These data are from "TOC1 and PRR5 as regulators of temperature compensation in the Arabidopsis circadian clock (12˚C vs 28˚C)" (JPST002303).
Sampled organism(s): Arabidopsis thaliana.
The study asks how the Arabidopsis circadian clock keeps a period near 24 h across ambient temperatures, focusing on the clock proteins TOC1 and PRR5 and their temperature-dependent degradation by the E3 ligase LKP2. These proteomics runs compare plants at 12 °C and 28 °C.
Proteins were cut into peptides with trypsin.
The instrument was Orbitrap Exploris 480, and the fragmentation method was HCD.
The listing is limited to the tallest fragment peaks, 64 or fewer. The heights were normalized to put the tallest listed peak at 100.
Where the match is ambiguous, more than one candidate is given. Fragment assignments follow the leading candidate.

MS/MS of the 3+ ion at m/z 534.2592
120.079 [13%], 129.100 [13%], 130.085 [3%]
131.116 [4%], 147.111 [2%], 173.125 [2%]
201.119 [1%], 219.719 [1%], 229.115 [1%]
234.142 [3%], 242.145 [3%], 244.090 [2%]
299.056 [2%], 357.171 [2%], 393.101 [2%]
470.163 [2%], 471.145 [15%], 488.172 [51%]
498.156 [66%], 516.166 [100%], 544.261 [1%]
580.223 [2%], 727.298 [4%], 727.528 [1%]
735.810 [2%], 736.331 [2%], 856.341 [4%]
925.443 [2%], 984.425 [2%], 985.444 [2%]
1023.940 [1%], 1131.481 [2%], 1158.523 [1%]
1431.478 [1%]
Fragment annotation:
  147.111 y1 +K
  234.142 y2 +S
  727.298 y6
  856.341 y7 +E
  984.425 y8 +K
  242.145 b2 +LQ
  357.171 b3 +D
  129.100 y1-H2O
  130.085 y1-NH3
  120.079 imm F
Rank 1: LQDLFKEFGC(cam)ESK, probability 90%
Calculated mass: 1599.7603 Da
Precursor mass error: -2.8 ppm
Intensity explained: 15%
Bonds covered: 7 of 12
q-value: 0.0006
Order not shown by the fragments: L1-Q2, L4-F5, F8-E11